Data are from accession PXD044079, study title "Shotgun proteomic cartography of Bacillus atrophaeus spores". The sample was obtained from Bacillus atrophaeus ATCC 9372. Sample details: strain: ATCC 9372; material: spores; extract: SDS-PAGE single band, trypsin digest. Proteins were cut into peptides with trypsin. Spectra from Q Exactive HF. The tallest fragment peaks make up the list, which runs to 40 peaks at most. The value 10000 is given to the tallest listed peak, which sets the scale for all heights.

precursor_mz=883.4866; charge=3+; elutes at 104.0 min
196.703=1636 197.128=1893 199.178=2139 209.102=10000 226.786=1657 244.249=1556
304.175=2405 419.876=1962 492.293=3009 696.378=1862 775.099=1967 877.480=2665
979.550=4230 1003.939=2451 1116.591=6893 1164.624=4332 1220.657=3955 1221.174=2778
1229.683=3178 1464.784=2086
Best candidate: HAIGLQSDGGKEILIHFGIDTVSLK
Probability correct: 0.60
Observed mass: 2647.438 Da
Annotation: b2 = 209.10 | b3-H2O = 304.18 | b5 = 492.29 | p-H2O^3 = 877.48 | y9 = 979.55 | y10 = 1116.59 | y23^2 = 1220.66 | y11 = 1229.68